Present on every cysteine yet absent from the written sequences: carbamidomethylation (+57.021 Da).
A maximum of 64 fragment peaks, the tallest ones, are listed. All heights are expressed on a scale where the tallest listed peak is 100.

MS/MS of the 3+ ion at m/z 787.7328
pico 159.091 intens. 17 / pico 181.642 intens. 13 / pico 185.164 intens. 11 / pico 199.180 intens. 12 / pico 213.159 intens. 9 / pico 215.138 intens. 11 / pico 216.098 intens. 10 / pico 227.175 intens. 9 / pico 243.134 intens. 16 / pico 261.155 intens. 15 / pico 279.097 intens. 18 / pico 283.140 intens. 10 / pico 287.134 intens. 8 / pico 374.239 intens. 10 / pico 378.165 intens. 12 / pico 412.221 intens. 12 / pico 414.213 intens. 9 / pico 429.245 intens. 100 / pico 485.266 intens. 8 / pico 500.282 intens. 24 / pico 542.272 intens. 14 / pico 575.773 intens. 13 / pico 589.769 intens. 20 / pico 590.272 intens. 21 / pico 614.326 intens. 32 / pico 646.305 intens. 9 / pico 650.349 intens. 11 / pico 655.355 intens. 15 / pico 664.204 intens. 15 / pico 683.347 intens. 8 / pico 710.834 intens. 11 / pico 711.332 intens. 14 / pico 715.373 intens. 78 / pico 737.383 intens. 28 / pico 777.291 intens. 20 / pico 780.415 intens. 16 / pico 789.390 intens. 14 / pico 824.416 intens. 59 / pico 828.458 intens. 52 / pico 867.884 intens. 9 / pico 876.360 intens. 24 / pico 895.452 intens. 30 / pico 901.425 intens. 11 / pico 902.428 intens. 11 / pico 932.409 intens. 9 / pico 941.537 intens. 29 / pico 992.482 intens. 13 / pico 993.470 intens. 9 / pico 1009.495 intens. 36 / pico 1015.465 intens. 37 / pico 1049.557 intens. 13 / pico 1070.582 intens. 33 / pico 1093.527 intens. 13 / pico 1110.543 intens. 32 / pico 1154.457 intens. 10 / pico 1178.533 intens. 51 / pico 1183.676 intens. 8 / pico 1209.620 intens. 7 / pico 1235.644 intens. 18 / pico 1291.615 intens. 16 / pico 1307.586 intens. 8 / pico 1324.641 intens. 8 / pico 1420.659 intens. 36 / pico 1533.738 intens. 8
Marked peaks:
internal-IL-CO	199.180
internal-LT	215.138
internal-TN	216.098
internal-IL	227.175
internal-LE	243.134
y_2	261.155
internal-NAP	283.140
internal-TNA	287.134
y_4-NH3	412.221
b_3	414.213
y_4	429.245
y_5	500.282
b_4	542.272
b_9++	589.769
b_9++ isotope	590.272
y_6	614.326
b_10++	646.305
b_5	655.355
b_11++	710.834
b_11++ isotope	711.332
y_7	715.373
y_8	828.458
b_7	901.425
b_7 isotope	902.428
y_9	941.537
b_8	1015.465
y_10	1070.582
b_9	1178.533
y_11	1183.676
b_10	1291.615
b_11	1420.659
b_12	1533.738
Peptide matches: {"YLHQIMDNYLEILTNAPANK": "99%"}
Explained intensity: 59%; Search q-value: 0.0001; Species: Saccharomyces cerevisiae; Order not shown by the fragments: Y1-H3, M6-D7, P17-A18, N19-K20

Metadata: The sample was sourced from Saccharomyces cerevisiae. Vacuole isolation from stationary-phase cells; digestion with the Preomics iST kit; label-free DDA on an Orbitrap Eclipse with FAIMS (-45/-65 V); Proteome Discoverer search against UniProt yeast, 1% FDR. The sample: strain: BY4741; material: isolated vacuoles; genotype: vps35 deletion; time: stationary phase. The protease here was trypsin. Measured on Orbitrap Eclipse (HCD).